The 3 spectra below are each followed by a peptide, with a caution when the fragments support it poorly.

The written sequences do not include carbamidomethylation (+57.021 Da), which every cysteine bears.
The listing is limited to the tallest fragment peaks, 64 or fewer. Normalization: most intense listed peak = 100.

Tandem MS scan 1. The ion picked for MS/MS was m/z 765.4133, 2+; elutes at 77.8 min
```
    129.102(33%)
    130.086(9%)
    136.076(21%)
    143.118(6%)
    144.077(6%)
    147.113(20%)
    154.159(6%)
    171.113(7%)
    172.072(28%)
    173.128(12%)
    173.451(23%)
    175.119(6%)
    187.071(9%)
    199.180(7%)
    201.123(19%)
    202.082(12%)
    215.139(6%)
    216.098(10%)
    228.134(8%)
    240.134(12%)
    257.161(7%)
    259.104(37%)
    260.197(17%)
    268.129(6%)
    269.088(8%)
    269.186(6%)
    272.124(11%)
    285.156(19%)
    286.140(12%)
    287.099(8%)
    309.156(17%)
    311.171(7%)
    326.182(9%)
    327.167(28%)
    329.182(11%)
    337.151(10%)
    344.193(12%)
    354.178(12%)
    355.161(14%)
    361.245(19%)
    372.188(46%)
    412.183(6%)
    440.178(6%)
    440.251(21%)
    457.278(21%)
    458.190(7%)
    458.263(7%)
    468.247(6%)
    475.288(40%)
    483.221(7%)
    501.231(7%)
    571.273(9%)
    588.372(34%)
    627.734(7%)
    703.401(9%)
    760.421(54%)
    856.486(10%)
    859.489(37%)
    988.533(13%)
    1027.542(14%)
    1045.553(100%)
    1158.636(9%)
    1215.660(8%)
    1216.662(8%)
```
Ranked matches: {"LSNGIGEVGDINTLK": "99%"}
Theoretical neutral mass: 1528.8097 Da | Error: +1.5 ppm | Cleavages seen: 13 of 14 | Neutral mass: 1528.812 Da
Explained peaks:
147.113  y1+ +K
260.197  y2+ +L
361.245  y3+ +T
475.288  y4+ +N
588.372  y5+ +I
703.401  y6+ +D
760.421  y7+ +G
859.489  y8+ +V
988.533  y9+ +E
1045.553  y10+ +G
1158.636  y11+ +I
1215.660  y12+ +G
201.123  b2+ +LS
372.188  b4+ +NG
129.102  y1-H2O+
130.086  y1-NH3+
457.278  y4-H2O+
458.263  y4-NH3+
1027.542  y10-H2O+
354.178  b4-H2O+
355.161  b4-NH3+
468.247  b5-NH3+
173.128  a2+
344.193  a4+
143.118  GI-CO internal
144.077  NG-CO internal
171.113  GI internal
172.072  NG internal
187.071  GE internal
202.082  SN internal
215.139  TL internal
216.098  NT internal
228.134  IN internal
259.104  SNG internal
268.129  GEV-H2O internal
272.124  VGD internal
285.156  NGI internal
286.140  GEV internal
311.171  INT-H2O internal
329.182  INT internal
1216.662  y12+ isotope

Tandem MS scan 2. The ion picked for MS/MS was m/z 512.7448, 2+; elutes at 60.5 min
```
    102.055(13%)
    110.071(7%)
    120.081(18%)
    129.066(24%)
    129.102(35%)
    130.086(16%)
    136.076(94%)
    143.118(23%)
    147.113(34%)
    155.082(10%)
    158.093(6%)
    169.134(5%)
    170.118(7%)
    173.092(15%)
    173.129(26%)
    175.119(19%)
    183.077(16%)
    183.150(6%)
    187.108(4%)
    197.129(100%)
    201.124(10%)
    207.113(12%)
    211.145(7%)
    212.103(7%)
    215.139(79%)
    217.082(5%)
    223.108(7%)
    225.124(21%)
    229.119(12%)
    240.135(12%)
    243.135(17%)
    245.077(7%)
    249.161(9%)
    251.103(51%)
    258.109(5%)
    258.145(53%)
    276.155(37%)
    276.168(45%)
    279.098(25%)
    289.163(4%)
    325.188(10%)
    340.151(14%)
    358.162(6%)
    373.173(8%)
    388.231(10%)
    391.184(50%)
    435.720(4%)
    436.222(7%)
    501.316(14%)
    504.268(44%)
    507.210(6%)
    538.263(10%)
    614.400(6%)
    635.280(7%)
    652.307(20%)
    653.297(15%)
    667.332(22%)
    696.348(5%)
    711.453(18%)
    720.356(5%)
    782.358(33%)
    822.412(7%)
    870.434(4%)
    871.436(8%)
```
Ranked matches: {"EIDYLDEK": "50%", "EIDYIDEK": "50%"}
I/L variants: identical fragment masses.
Neutral mass: 1023.475 Da
Explained peaks, taking the likeliest candidate:
147.113  y1+ +K
276.155  y2+ +E
391.184  y3+ +D
504.268  y4+ +L
667.332  y5+ +Y
782.358  y6+ +D
243.135  b2+ +EI
358.162  b3+ +D
129.102  y1-H2O+
130.086  y1-NH3+
258.145  y2-H2O+
373.173  y3-H2O+
225.124  b2-H2O+
340.151  b3-H2O+
102.055  a1+
215.139  a2+
201.124  ID-CO internal
217.082  DE-CO internal
229.119  ID internal
245.077  DE internal
251.103  DY-CO internal
279.098  DY internal
507.210  DYLD internal
136.076  immonium Y

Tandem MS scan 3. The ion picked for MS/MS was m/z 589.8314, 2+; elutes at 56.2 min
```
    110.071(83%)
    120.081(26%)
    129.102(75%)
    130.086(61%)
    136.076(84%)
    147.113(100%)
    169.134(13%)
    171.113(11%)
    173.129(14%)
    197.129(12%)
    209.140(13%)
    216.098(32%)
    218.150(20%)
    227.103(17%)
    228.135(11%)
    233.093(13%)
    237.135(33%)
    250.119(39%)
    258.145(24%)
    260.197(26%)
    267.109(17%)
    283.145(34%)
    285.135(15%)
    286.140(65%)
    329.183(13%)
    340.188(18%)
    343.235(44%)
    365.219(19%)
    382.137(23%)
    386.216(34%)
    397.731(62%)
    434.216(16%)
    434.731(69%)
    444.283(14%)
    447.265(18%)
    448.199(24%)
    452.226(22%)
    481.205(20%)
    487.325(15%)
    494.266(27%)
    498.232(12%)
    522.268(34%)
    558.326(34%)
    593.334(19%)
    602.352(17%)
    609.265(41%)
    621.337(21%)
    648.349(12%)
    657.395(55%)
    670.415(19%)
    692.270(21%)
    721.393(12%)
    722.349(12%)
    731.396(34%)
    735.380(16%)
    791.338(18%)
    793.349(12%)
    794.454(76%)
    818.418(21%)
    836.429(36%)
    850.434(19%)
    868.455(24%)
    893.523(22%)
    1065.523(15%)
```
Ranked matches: {"DGLVHVNTPVK": "99%"}
Theoretical neutral mass: 1177.6455 Da | Error: +2.3 ppm | Cleavages seen: 7 of 10 | Neutral mass: 1177.648 Da
Explained peaks:
147.113  y1+ +K
343.235  y3+ +PV
444.283  y4+ +T
558.326  y5+ +N
657.395  y6+ +V
794.454  y7+ +H
397.731  y7++
893.523  y8+ +V
447.265  y8++
286.140  b3+ +DGL
522.268  b5+ +VH
621.337  b6+ +V
735.380  b7+ +N
836.429  b8+ +T
129.102  y1-H2O+
130.086  y1-NH3+
818.418  b8-H2O+
258.145  a3+
169.134  PV-CO internal
171.113  GL internal
197.129  PV internal
209.140  VH-CO internal
216.098  NT internal
237.135  VH internal
452.226  HVNT internal
110.071  immonium H
Further peaks fit a co-eluting peptide: ISQEQVEFAK, charge 2, m/z 589.81; its peaks: y2+ 218.150, b3+ 329.183, y3+ 365.219, y5+ 593.334, y6+ 721.393, y7+ 850.434, y9+ 1065.523

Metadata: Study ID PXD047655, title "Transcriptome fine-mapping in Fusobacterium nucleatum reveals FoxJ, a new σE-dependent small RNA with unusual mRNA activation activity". Sample source (organism): Fusobacterium nucleatum subsp. nucleatum ATCC 23726. The sample was digested using trypsin. Instrument and fragmentation method: Orbitrap Fusion, HCD.